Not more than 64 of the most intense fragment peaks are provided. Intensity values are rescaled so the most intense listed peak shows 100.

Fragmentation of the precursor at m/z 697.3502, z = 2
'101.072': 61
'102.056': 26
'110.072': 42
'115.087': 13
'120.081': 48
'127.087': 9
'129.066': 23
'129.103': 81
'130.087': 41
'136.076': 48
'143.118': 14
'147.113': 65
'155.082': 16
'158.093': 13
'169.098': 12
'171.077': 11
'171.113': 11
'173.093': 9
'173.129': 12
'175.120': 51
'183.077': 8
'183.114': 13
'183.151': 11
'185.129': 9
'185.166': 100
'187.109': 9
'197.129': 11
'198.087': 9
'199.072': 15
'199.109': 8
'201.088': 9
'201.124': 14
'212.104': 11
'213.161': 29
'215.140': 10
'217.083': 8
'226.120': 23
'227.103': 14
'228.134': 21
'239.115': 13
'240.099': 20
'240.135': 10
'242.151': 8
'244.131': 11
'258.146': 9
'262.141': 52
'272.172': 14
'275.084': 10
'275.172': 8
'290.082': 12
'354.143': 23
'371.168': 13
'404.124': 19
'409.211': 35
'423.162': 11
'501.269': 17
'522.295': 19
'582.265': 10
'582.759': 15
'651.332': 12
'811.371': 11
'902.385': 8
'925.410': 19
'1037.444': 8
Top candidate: LVQQNC(cam)ELFDK
Assignment confidence: high, 99%
PTMs: carbamidomethylation on C6
Precursor mass error: +10.8 ppm
Share of listed intensity explained: 50%
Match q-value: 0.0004
From protein: Albumin (ALB, Q6WDN9)
Location: 411-421
Measured neutral mass: 1392.686 Da
Order not fixed by the main ion series: L1-V2
Annotated peaks: 147.113 y1, 262.141 y2, 409.211 y3, 522.295 y4, 651.332 y5, 811.371 y6, 925.410 y7, 213.161 b2, 129.103 y1-H2O, 130.087 y1-NH3, 244.131 y2-H2O, 582.265 y9-H2O++, 582.759 y9-NH3++, 185.166 a2, 371.168 QQN internal, 404.124 NC(cam)E internal, 101.072 imm(Q), 102.056 imm(E), 120.081 imm(F)

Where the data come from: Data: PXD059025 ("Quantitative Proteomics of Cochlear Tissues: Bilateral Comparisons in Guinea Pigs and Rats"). Species listed for the study: Rattus norvegicus and Cavia porcellus. Conditions of this sample: run type: fraction series; material: cochlea (whole tissue); health: healthy; extract: SDS-PAGE in-gel trypsin digest; fraction: gel slice 3. For digestion, trypsin was used. The instrument in this experiment was Q Exactive; ions were fragmented by HCD.